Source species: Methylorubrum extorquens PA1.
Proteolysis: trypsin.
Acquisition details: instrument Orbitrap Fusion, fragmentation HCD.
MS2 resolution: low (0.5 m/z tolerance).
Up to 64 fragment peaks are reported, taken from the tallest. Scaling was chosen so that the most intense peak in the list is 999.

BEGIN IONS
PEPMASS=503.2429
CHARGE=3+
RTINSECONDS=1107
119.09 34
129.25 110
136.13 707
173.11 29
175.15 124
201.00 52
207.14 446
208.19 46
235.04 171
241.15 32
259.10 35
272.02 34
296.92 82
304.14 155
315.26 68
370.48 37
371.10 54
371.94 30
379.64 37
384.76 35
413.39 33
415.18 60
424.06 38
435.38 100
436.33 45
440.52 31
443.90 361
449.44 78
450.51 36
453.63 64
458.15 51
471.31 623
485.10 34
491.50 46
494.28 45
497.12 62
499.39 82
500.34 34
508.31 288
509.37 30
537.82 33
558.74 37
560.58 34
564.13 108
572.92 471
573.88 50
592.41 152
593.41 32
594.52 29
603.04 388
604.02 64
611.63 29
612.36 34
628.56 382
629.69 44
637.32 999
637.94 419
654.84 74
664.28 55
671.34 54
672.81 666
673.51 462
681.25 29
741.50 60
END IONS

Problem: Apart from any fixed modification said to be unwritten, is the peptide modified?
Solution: Nope.

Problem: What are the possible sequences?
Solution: YAEEEGAEAQRVR [0.99]

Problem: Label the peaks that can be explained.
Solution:
637.32 → y11^2
136.13 → imm. Y
672.81 → y12^2
572.92 → y10^2
207.14 → a2
443.90 → y8^2
508.31 → y9^2
235.04 → b2
175.15 → y1
564.13 → y10-18^2 or y10-17^2
499.39 → y9-18^2

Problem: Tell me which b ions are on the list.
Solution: b2.